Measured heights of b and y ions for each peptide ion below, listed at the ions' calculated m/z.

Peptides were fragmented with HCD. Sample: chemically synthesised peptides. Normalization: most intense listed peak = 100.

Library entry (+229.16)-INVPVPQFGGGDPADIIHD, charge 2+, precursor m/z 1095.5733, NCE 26
ion 271.104: 60 <y2>
ion 343.254: 13 <b1>
ion 384.188: 25 <y3>
ion 457.297: 12 <b2>
ion 497.272: 18 <y4>
ion 556.366: 65 <b3>
ion 612.299: 5 <y5>
ion 752.487: 79 <b5>
ion 780.389: 100 <y7>
ion 895.416: 3 <y8>
ion 952.437: 3 <y9>
ion 977.598: 9 <b7>
ion 1009.458: 2 <y10>
ion 1029.055: 43 <b18²⁺>
ion 1066.480: 9 <y11>
ion 1124.667: 10 <b8>
ion 1181.688: 5 <b9>
ion 1213.548: 4 <y12>
ion 1238.709: 2 <b10>
ion 1295.731: 2 <b11>
ion 1410.758: 64 <b12>
ion 1438.660: 27 <y14>
ion 1578.848: 3 <b14>
ion 1634.781: 14 <y16>
ion 1693.875: 5 <b15>
ion 1806.959: 5 <b16>
ion 1920.043: 7 <b17>

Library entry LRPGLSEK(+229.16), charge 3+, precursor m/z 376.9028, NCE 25
ion 253.163: 33 <y2²⁺>
ion 269.179: 7 <b5²⁺>
ion 270.192: 19 <b2>
ion 296.679: 8 <y3²⁺>
ion 312.695: 11 <b6²⁺>
ion 376.276: 100 <y1>
ion 424.267: 32 <b4>
ion 430.258: 10 <y6²⁺>
ion 505.318: 49 <y2>
ion 508.309: 4 <y7²⁺>
ion 537.351: 50 <b5>
ion 592.350: 34 <y3>
ion 624.383: 15 <b6>
ion 705.434: 2 <y4>
ion 762.456: 2 <y5>

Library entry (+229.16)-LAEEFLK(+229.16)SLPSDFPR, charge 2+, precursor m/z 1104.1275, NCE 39
ion 175.119: 19 <y1>
ion 272.172: 14 <y2>
ion 343.254: 24 <b1>
ion 414.291: 12 <b2>
ion 419.240: 100 <y3>
ion 534.267: 2 <y4>
ion 543.334: 15 <b3>
ion 621.299: 2 <y5>
ion 638.367: 4 <y9²⁺>
ion 645.397: 5 <b7²⁺>
ion 672.377: 19 <b4>
ion 688.913: 7 <b8²⁺>
ion 694.909: 2 <y10²⁺>
ion 718.352: 23 <y6>
ion 745.455: 9 <b9²⁺>
ion 768.443: 7 <y11²⁺>
ion 819.445: 12 <b5>
ion 831.436: 6 <y7>
ion 832.964: 6 <y12²⁺>
ion 837.498: 2 <b11²⁺>
ion 895.011: 21 <b12²⁺>
ion 897.485: 2 <y13²⁺>
ion 918.468: 13 <y8>
ion 932.529: 8 <b6>
ion 933.004: 4 <y14²⁺>
ion 968.545: 6 <b13²⁺>
ion 1017.072: 2 <b14²⁺>
ion 1275.726: 5 <y9>
ion 1289.787: 7 <b7>
ion 1376.819: 6 <b8>
ion 1388.810: 3 <y10>
ion 1489.903: 4 <b9>
ion 1535.878: 3 <y11>
ion 1789.015: 4 <b12>

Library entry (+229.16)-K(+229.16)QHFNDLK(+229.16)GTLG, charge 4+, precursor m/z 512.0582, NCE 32
ion 189.123: 16 <y2>
ion 284.853: 5 <b3³⁺>
ion 294.218: 2 <b1²⁺>
ion 333.876: 7 <b4³⁺>
ion 358.247: 9 <b2²⁺>
ion 371.891: 24 <b5³⁺>
ion 410.233: 100 <b6³⁺>
ion 426.776: 69 <b3²⁺>
ion 447.927: 6 <b7³⁺>
ion 500.311: 13 <b4²⁺>
ion 557.332: 8 <b5²⁺>
ion 567.013: 38 <b8³⁺>
ion 586.021: 28 <b9³⁺>
ion 614.846: 57 <b6²⁺>
ion 619.703: 32 <b10³⁺>
ion 657.398: 2 <b11³⁺>
ion 671.388: 4 <b7²⁺>
ion 704.450: 8 <y5>
ion 715.487: 1 <b2>
ion 817.534: 1 <y6>
ion 932.561: 1 <y7>

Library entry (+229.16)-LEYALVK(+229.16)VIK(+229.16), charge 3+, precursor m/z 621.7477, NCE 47
ion 343.254: 72 <b1>
ion 376.276: 99 <y1>
ion 472.297: 100 <b2>
ion 489.360: 62 <y2>
ion 522.881: 9 <y5²⁺>
ion 579.423: 8 <y6²⁺>
ion 588.428: 41 <y3>
ion 614.941: 6 <y7²⁺>
ion 635.360: 59 <b3>
ion 638.407: 25 <b7²⁺>
ion 687.942: 9 <b8²⁺>
ion 696.473: 6 <y8²⁺>
ion 706.397: 80 <b4>
ion 744.484: 2 <b9²⁺>
ion 760.994: 5 <y9²⁺>
ion 819.481: 56 <b5>
ion 918.550: 26 <b6>
ion 945.686: 8 <y4>
ion 1044.755: 5 <y5>
ion 1157.839: 2 <y6>
ion 1228.876: 2 <y7>

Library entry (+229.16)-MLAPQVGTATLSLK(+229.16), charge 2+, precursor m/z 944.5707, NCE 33
ion 361.211: 32 <b1>
ion 376.276: 22 <y1>
ion 474.295: 52 <b2>
ion 489.360: 9 <y2>
ion 545.332: 100 <b3>
ion 576.392: 19 <y3>
ion 642.385: 2 <b4>
ion 672.408: 8 <y11²⁺>
ion 689.476: 6 <y4>
ion 707.927: 2 <y12²⁺>
ion 770.443: 10 <b5>
ion 790.524: 8 <y5>
ion 861.561: 7 <y6>
ion 869.512: 11 <b6>
ion 926.533: 3 <b7>
ion 962.608: 4 <y7>
ion 1019.630: 17 <y8>
ion 1027.581: 3 <b8>
ion 1098.618: 2 <b9>
ion 1118.698: 6 <y9>
ion 1199.666: 2 <b10>
ion 1246.757: 2 <y10>
ion 1312.750: 2 <b11>
ion 1343.810: 32 <y11>
ion 1399.782: 2 <b12>
ion 1414.847: 7 <y12>
ion 1527.931: 3 <y13>

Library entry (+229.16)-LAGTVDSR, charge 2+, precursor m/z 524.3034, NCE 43
ion 175.119: 39 <y1>
ion 262.151: 100 <y2>
ion 343.254: 17 <b1>
ion 377.178: 2 <y3>
ion 414.291: 7 <b2>
ion 471.313: 8 <b3>
ion 572.361: 15 <b4>
ion 634.315: 2 <y6>
ion 671.429: 5 <b5>
ion 705.353: 7 <y7>
ion 786.456: 14 <b6>

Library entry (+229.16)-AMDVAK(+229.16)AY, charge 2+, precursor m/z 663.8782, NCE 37
ion 182.081: 9 <y1>
ion 301.207: 26 <b1>
ion 432.248: 16 <b2>
ion 537.823: 39 <b6²⁺>
ion 547.275: 100 <b3>
ion 573.341: 26 <b7²⁺>
ion 610.376: 21 <y3>
ion 646.343: 32 <b4>
ion 681.413: 33 <y4>
ion 717.380: 31 <b5>
ion 780.482: 39 <y5>
ion 895.509: 9 <y6>
ion 1026.549: 18 <y7>

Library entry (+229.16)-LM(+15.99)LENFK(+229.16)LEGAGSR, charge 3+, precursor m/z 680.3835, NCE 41
ion 175.119: 76 <y1>
ion 262.151: 8 <y2>
ion 319.172: 13 <y3>
ion 343.254: 86 <b1>
ion 390.210: 10 <y4>
ion 447.231: 100 <y5>
ion 490.290: 13 <b2>
ion 523.811: 9 <y8²⁺>
ion 576.274: 25 <y6>
ion 597.346: 13 <y9²⁺>
ion 603.374: 6 <b3>
ion 654.367: 20 <y10²⁺>
ion 675.896: 4 <b7²⁺>
ion 689.358: 32 <y7>
ion 718.888: 10 <y11²⁺>
ion 732.416: 5 <b4>
ion 775.430: 14 <y12²⁺>
ion 796.960: 2 <b9²⁺>
ion 825.470: 1 <b10²⁺>
ion 846.459: 4 <b5>
ion 889.500: 5 <b12²⁺>
ion 993.528: 1 <b6>
ion 1046.616: 6 <y8>
ion 1193.684: 3 <y9>
ion 1307.727: 5 <y10>
ion 1436.770: 3 <y11>
ion 1549.854: 2 <y12>

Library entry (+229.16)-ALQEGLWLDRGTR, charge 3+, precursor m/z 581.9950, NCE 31
ion 175.119: 21 <y1>
ion 245.148: 100 <y4²⁺>
ion 276.167: 1 <y2>
ion 301.207: 9 <b1>
ion 302.662: 3 <y5²⁺>
ion 333.188: 9 <y3>
ion 359.204: 2 <y6²⁺>
ion 414.291: 10 <b2>
ion 452.243: 6 <y7²⁺>
ion 489.289: 6 <y4>
ion 508.785: 2 <y8²⁺>
ion 537.296: 37 <y9²⁺>
ion 542.350: 13 <b3>
ion 601.817: 2 <y10²⁺>
ion 604.316: 3 <y5>
ion 665.847: 4 <y11²⁺>
ion 671.393: 21 <b4>
ion 706.398: 6 <b10²⁺>
ion 717.400: 1 <y6>
ion 722.389: 9 <y12²⁺>
ion 728.414: 34 <b5>
ion 734.909: 2 <b11²⁺>
ion 785.433: 16 <b12²⁺>
ion 841.498: 33 <b6>
ion 903.480: 2 <y7>
ion 1027.577: 6 <b7>
ion 1140.661: 2 <b8>
ion 1255.688: 24 <b9>

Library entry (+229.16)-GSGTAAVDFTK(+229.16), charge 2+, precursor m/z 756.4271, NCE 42
ion 287.192: 45 <b1>
ion 374.224: 39 <b2>
ion 376.276: 93 <y1>
ion 431.245: 32 <b3>
ion 477.323: 49 <y2>
ion 532.293: 78 <b4>
ion 603.330: 100 <b5>
ion 624.392: 80 <y3>
ion 674.367: 98 <b6>
ion 739.419: 29 <y4>
ion 773.435: 25 <b7>
ion 838.487: 14 <y5>
ion 888.462: 87 <b8>
ion 909.524: 9 <y6>
ion 980.561: 6 <y7>
ion 1035.531: 9 <b9>
ion 1136.578: 4 <b10>
ion 1138.631: 2 <y9>
ion 1225.663: 2 <y10>

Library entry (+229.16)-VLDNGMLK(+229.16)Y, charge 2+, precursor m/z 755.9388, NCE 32
ion 329.239: 70 <b1>
ion 442.323: 26 <b2>
ion 539.339: 78 <y2>
ion 557.350: 100 <b3>
ion 652.423: 43 <y3>
ion 665.402: 78 <b8²⁺>
ion 671.393: 17 <b4>
ion 728.414: 35 <b5>
ion 783.464: 9 <y4>
ion 840.485: 22 <y5>
ion 859.455: 48 <b6>
ion 954.528: 87 <y6>
ion 972.539: 35 <b7>
ion 1069.555: 48 <y7>
ion 1182.639: 70 <y8>